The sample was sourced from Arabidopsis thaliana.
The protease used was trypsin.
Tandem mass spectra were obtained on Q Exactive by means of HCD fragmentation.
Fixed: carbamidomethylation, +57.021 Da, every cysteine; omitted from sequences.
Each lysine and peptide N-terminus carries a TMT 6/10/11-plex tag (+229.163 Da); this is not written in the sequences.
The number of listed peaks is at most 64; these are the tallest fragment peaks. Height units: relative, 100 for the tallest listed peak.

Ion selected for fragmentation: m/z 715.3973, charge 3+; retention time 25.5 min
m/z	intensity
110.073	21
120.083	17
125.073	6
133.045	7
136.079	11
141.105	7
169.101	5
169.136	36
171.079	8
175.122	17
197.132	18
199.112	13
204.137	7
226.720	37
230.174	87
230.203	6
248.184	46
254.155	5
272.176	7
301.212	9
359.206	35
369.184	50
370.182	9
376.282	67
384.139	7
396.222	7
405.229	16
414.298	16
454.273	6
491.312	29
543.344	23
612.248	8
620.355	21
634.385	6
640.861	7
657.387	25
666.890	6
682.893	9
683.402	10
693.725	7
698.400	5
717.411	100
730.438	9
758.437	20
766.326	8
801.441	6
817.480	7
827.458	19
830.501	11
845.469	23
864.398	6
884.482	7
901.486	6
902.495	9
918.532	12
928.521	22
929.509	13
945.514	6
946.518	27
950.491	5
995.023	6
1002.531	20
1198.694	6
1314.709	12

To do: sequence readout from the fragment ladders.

The precursor has m/z 715.3973 and charge 3+, which gives a neutral mass of 2143.170 Da.

Stepping through the y ions from the C-terminus, beginning from water plus a proton (19.018):
y1 376.282: +357.264 = K(+229.16)
y2 491.312: +115.030 = D
y3 620.355: +129.043 = E
y4 717.411: +97.056 = P
y5 830.501: +113.090 = L/I
y6 945.514: +115.013 = D
Spacing between the final y ion and MH+: 1198.66 = unidentified residues

Here is the b series, read from the N-terminus and starting from a proton (1.007):
b1 301.212: +300.205 = A with the terminal +229.16
b2 414.298: +113.086 = L/I
b3 543.344: +129.046 = E
b4 657.387: +114.043 = N
b5 758.437: +101.050 = T
b6 845.469: +87.032 = S
b7 946.518: +101.049 = T

From b 946.518, y 945.514 and the neutral mass: 253.15 = maybe P + R; order not shown

What the steps support is ALENTST(253.15 Da)DLPEDK; they leave the rest open. L is written for L/I.

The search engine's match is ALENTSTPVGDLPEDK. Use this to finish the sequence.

Gap 253.15 -> PVG (253.143)
Total: 2143.141 Da calculated, 2143.170 Da from the precursor.

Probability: 99%
Assigned peaks:
y4	717.411
cleaved tag	230.174
y1	376.282
int(PVGD)	369.184
int(PV-CO)	169.136
y4++	359.206
y2	491.312
b7	946.518
b4	657.387
b6	845.469
b3	543.344
b7-H2O	928.521
y3	620.355
b5	758.437
b6-H2O	827.458
int(PV)	197.132
b2	414.298
b7-H2O 13C	929.509
int(TP)	199.112
b11	1314.709
a7	918.532
y5	830.501
a5	730.438
int(PVGD) 13C	370.182
b1	301.212
a6	817.480
y6	945.514
int(PVG)	254.155